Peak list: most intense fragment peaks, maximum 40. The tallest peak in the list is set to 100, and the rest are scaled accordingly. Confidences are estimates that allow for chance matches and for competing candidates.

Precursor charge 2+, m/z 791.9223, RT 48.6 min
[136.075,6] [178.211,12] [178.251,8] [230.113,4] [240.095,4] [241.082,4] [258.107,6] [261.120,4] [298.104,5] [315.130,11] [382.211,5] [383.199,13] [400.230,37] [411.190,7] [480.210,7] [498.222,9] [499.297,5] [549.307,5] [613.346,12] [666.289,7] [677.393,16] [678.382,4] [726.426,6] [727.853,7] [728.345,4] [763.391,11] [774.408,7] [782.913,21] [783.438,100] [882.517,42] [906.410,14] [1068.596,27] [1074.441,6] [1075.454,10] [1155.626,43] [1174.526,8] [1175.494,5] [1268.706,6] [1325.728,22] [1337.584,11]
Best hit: QEGLSWVGLNVPAGR
Confidence: 99%
Share of listed intensity explained: 72%; Bonds covered: 10 of 14; Observed mass: 1581.830 Da
Marked peaks:
230.113: a2+
240.095: b2-H2O+
241.082: b2-NH3+
258.107: b2+
298.104: b3-NH3+
315.130: b3+
382.211: int(NVPA)
383.199: y4-NH3+
400.230: y4+
411.190: b4-NH3+
498.222: b5-NH3+
499.297: y5+
613.346: y6+
726.426: y7+
782.913: prec-H2O++
783.438: y8+
882.517: y9+
1068.596: y10+
1155.626: y11+
1268.706: y12+
1325.728: y13+

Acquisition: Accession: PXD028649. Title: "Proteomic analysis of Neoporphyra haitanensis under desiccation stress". The analysed material came from Pyropia haitanensis. Sample conditions: material: thalli; treatment: hydrated (control). Proteolytic enzyme: trypsin. Acquisition: HCD on Orbitrap Fusion Lumos.